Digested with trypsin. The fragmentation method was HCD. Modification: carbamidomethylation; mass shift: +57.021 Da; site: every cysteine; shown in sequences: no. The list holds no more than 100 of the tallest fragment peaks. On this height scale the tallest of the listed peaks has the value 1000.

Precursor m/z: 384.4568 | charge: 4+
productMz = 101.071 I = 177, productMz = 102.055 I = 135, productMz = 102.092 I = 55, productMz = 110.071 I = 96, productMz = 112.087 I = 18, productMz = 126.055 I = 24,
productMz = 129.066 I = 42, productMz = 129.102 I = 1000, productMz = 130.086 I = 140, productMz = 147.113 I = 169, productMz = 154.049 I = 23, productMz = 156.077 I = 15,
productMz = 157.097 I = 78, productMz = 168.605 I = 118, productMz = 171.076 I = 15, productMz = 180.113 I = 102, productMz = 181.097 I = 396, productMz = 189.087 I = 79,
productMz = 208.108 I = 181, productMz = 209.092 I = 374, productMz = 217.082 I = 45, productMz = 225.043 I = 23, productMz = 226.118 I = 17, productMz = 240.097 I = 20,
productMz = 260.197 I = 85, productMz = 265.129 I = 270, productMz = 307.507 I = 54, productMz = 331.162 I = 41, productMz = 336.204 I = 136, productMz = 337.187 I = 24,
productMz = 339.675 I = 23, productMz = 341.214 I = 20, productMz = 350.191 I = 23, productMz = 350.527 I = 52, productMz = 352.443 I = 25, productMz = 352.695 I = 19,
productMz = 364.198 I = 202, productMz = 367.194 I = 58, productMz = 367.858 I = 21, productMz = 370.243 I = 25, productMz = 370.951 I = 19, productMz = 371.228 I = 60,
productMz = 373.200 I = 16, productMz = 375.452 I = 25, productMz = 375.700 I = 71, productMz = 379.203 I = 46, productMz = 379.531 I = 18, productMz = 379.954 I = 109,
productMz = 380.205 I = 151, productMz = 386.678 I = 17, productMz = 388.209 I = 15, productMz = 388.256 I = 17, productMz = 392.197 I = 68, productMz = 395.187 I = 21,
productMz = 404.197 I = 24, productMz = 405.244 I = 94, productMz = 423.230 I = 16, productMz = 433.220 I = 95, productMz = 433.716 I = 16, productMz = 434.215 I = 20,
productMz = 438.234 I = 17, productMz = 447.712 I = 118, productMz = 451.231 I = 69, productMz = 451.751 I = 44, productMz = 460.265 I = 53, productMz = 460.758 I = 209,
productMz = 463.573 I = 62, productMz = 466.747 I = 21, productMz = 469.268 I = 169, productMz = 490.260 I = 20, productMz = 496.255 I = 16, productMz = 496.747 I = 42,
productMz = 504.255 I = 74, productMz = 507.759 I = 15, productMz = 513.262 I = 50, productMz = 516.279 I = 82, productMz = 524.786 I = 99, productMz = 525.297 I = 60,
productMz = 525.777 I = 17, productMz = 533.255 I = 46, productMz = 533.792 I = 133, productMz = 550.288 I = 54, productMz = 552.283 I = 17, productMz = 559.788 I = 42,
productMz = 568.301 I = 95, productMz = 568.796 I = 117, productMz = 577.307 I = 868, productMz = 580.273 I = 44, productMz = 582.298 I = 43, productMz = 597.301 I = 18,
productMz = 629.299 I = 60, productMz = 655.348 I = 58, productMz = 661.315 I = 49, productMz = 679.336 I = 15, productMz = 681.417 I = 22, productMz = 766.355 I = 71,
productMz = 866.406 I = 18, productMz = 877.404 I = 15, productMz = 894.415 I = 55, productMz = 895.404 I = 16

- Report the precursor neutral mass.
  Multiplying (m/z − 1.00728) by 4 gives a neutral mass of 1533.798 Da.

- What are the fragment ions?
  a1 = 101.071, immonium E = 102.055, immonium H = 110.071, immonium R-NH3 = 112.087, y1-H2O = 129.102, y1-NH3 = 130.086, y1 = 147.113, internal GV = 157.097, internal SE-CO = 189.087, b2-H2O = 208.108, b2-NH3 = 209.092, internal SE = 217.082, b2 = 226.118, y2 = 260.197, b3-H2O = 265.129, y5 2+ = 341.214, y12 4+ = 352.443, y12 4+ M+1 = 352.695, b4-H2O = 364.198, y3-H2O = 370.243, y3-NH3 = 371.228, prec-H2O 4+ = 379.954, prec-NH3 4+ = 380.205, y3 = 388.256, y6 2+ = 405.244, b5-H2O = 451.231, y7-NH3 2+ = 460.758, b12 3+ = 463.573, y7 2+ = 469.268, b9-H2O 2+ = 496.747, y8-H2O 2+ = 524.786, y8 2+ = 533.792, internal QQRH = 550.288, y9-H2O 2+ = 568.301, y9-NH3 2+ = 568.796, y9 2+ = 577.307, b6-H2O = 580.273, y11 2+ = 655.348, y5 = 681.417

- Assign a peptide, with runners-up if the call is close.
  1) QPGVSEQQRHQLK: 99%